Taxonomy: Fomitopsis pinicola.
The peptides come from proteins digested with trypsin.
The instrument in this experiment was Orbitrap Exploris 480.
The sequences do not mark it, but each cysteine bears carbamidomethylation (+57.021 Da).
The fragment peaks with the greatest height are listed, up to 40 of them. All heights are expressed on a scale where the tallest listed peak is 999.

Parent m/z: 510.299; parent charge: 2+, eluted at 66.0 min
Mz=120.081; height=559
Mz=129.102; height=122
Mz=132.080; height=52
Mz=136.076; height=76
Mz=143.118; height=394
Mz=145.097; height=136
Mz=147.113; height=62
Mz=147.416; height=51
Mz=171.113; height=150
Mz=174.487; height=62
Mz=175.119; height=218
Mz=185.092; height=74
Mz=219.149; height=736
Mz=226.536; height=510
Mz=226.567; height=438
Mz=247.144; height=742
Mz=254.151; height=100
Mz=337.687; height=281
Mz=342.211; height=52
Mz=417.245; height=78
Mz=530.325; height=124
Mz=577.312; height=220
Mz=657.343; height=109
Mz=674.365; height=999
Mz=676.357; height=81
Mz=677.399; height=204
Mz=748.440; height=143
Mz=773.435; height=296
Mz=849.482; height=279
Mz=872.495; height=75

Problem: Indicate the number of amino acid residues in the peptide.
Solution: 9 residues.

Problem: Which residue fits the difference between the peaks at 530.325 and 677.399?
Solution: The match is phenylalanine (F): gap 147.074, residue mass 147.068.

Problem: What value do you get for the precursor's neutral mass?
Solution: It is 1018.583 Da, since (m/z − 1.00728) × 2 gives that value.

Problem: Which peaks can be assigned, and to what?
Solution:
175.119  y1
417.245  y3
530.325  y4
677.399  y5
748.440  y6
849.482  y7
171.113  b2
254.151  b3-H2O
143.118  a2
120.081  imm F

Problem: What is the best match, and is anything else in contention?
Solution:
  GITAFIIER (almost certain)

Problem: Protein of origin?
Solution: Acyl-CoA dehydrogenase NM domain-like protein (DAEQUDRAFT_726091, A0A165QQF9, Daedalea quercina), residues 221 to 229; number of other genes with the same peptide: 1.

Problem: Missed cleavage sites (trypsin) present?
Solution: Missed cleavages: none.

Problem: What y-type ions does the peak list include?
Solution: y1, y3, y4, y5, y6 and y7.